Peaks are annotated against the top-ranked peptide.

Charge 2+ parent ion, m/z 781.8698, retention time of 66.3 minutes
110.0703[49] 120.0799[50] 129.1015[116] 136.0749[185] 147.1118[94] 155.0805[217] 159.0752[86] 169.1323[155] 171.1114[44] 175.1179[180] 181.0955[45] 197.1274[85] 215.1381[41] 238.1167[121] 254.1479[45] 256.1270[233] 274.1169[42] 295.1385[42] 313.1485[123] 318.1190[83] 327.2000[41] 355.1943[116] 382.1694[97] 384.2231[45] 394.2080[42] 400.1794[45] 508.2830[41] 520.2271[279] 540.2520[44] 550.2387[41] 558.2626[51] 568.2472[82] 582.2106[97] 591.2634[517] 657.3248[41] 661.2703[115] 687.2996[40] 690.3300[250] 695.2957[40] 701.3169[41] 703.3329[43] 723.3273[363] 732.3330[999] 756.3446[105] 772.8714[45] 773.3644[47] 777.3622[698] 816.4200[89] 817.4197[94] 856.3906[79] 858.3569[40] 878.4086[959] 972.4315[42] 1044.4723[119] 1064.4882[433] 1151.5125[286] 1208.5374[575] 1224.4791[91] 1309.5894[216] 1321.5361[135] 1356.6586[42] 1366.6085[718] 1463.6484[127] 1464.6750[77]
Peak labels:
175.1179 y1 +R
520.2271 y4 +GQC(cam)
591.2634 y5 +A
690.3300 y6 +V
777.3622 y7 +S
878.4086 y8 +T
1064.4882 y9 +W
1151.5125 y10 +S
1208.5374 y11 +G
1309.5894 y12 +T
1366.6085 y13 +G
1463.6484 y14 +P
732.3330 y14^2
197.1274 b2 +VP
254.1479 b3 +G
355.1943 b4 +T
318.1190 y2-NH3
723.3273 y14-H2O^2
394.2080 b5-H2O
169.1323 a2
327.2000 a4
155.0805 int. PG
159.0752 int. GT
171.1114 int. VA
238.1167 int. PGT-H2O
256.1270 int. PGT
274.1169 int. SW
313.1485 int. PGTG
400.1794 int. PGTGS
Assignment: VPGTGSWTSVAGQC(cam)R - 99%
Formula: C65H103N21O22S | Calculated monoisotopic mass: 1561.7307 Da | Error: -3.6 ppm | Explained intensity: 77% | Cleavages seen: 12 of 14 | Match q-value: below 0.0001 | Organism: Mytilus edulis | Neutral mass: 1561.725 Da

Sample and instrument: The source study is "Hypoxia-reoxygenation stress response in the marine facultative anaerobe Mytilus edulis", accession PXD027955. Sample organism: Mytilus edulis. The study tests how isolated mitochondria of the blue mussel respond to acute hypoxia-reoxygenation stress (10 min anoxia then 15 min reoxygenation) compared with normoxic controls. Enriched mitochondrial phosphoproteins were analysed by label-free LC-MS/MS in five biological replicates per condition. Sample conditions: material: digestive gland mitochondria; extract: phosphoprotein enrichment; treatment: normoxic control. The protease used was trypsin. Spectrometer: Q Exactive.